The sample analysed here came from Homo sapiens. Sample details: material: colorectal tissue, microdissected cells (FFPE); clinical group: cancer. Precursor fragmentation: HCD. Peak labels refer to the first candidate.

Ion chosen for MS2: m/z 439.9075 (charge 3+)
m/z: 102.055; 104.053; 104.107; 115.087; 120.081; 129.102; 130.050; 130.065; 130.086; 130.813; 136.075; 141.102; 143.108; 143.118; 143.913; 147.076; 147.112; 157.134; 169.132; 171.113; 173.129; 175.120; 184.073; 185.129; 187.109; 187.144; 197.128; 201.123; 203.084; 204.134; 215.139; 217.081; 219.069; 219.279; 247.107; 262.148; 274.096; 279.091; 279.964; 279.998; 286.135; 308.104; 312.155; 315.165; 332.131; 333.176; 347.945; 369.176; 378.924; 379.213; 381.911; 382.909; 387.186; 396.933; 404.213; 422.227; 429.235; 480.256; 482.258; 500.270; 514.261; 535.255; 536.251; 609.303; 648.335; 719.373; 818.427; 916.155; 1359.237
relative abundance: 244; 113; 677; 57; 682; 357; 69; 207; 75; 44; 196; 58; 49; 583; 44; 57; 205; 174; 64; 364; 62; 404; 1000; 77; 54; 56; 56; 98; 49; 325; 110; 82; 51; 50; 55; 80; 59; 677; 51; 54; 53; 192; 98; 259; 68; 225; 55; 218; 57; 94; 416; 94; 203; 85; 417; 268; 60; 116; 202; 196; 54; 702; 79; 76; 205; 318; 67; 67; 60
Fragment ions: 147.112: y1, 204.134: y2, 333.176: y3, 404.213: y4, 535.255: y5, 648.335: y6, 719.373: y7, 171.113: b2, 286.135: b3, 387.186: b4, 500.270: b5, 129.102: y1-H2O, 130.086: y1-NH3, 187.109: y2-NH3, 315.165: y3-H2O, 369.176: b4-H2O, 482.258: b5-H2O, 143.118: a2, 429.235: int(VDTI), 102.055: imm. E, 104.053: imm. M
Suggested sequence: AVDTIVAIMAEGK
Estimated probability: 99%
Runners-up: none
Formula: C57H100N14O19S
Mass error: -0.2 ppm
Explained intensity: 42%
Source protein: Malignant T-cell-amplified sequence 1 (MCTS1, Q9ULC4)
Location: 127-139
Protein's organism: Homo sapiens
Observed mass: 1316.701 Da
Residues the ladder does not order: A1-V2